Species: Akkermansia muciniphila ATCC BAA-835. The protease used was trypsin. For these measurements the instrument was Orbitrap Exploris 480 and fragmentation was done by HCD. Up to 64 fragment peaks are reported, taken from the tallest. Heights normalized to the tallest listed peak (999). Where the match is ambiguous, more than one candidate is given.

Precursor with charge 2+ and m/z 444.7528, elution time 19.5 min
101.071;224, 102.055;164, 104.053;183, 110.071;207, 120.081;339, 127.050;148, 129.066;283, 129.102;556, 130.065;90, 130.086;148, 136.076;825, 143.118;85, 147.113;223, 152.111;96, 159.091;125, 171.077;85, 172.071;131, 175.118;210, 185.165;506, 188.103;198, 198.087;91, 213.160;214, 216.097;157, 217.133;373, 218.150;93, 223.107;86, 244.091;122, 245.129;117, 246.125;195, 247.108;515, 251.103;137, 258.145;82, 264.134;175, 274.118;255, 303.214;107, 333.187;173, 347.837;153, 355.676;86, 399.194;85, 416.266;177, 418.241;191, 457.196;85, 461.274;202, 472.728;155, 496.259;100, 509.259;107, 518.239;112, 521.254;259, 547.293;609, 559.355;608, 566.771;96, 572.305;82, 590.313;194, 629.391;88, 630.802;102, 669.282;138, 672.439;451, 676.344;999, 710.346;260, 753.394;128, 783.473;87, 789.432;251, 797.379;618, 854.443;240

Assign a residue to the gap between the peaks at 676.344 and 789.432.
The gap amounts to 113.088; the matching residue is leucine or isoleucine (L/I) at residue mass 113.084.

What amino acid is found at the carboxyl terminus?
The residue is arginine (R).

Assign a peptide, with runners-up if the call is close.
VLEMAVAR [99%]

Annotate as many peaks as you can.
y6: 676.344
y5: 547.293
a2: 185.165
y7: 789.432
b2: 213.160
y1: 175.118
imm. M: 104.053
y4: 416.266
imm. E: 102.055

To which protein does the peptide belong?
Glycosyl transferase family 51 (Amuc_1241, B2URI1), residues 152 to 159.

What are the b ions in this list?
b2.

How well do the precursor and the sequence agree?
Error +1.3 ppm vs. calculated m/z 444.7522.